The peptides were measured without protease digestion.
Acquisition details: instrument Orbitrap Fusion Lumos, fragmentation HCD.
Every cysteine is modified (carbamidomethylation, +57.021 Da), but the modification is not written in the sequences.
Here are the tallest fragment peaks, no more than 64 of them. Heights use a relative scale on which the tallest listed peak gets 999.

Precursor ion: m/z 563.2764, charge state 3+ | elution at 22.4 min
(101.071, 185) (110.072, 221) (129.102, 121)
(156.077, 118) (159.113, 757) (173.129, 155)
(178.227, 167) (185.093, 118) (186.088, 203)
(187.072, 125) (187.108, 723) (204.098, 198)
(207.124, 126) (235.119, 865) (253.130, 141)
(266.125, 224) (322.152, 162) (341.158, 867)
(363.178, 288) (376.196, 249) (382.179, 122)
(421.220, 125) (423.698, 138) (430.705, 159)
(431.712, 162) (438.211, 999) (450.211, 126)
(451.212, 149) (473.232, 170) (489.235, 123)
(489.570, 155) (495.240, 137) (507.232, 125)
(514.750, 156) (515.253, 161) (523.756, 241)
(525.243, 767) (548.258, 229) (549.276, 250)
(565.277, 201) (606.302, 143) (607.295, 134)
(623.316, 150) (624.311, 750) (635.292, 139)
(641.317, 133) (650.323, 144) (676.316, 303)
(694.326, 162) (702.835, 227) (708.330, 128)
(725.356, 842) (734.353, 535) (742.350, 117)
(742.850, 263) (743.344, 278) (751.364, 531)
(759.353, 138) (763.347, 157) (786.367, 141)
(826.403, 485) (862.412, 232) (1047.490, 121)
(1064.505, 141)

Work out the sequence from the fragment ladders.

Precursor at m/z 563.2764 and 3+, hence neutral mass 1686.807 Da.

y-ion series, C-terminus onward, starting at 19.018 (water plus a proton):
y2 204.098: +185.080 = a gap that could be A + N, or G + Q
y3 341.158: +137.060 = H
y4 438.211: +97.053 = P
y5 525.243: +87.032 = S
y6 624.311: +99.068 = V
y7 725.356: +101.045 = T
y8 826.403: +101.047 = T
Subtracting the last y ion from MH+: 861.41 = a gap, not read here

Stepping through the b ions from the N-terminus, beginning from a proton (1.007):
b2 187.108: +186.101 = a gap that could be S + V
b4 421.220: +234.112 = a gap that could be A + Y, or F + S, or H + P
b5 549.276: +128.056 = Q
b6 606.302: +57.026 = G
b7 734.353: +128.051 = Q
b8 862.412: +128.059 = Q
b10 1064.505: +202.093 = a gap that could be A + M, or T + T

Result: <186.101><234.112>QGQQTTVSPH<185.080>, incomplete where a mass is shown.

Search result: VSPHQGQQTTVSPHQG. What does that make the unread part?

VS accounts for the 186.101 gap (calc. 186.100).
PH accounts for the 234.112 gap (calc. 234.112).
QG accounts for the 185.080 gap (calc. 185.080).
The peptide's calculated mass is 1686.807 Da.

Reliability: 99%
Explained peaks: {"101.071": "imm. Q", "110.072": "imm. H", "159.113": "a2+", "185.093": "int SP", "186.088": "y2-H2O+", "187.072": "y2-NH3+", "187.108": "b2+", "204.098": "y2+", "207.124": "int PH-CO", "235.119": "int PH", "266.125": "int HQ", "322.152": "int SPH", "341.158": "y3+", "363.178": "y7++", "421.220": "b4+", "431.712": "b8++", "438.211": "y4+", "450.211": "int SPHQ", "473.232": "b9-H2O++", "507.232": "y5-H2O+", "523.756": "b10-H2O++", "525.243": "y5+", "548.258": "int PHQGQ", "549.276": "b5+", "606.302": "b6+", "624.311": "y6+", "676.316": "int PHQGQQ", "694.326": "y13-NH3++", "702.835": "y13++", "708.330": "y7-NH3+", "725.356": "y7+", "734.353": "b7+", "742.350": "y14-H2O++", "742.850": "y14-NH3++", "751.364": "y14++", "786.367": "y15-NH3++", "826.403": "y8+", "862.412": "b8+", "1047.490": "b10-NH3+", "1064.505": "b10+"}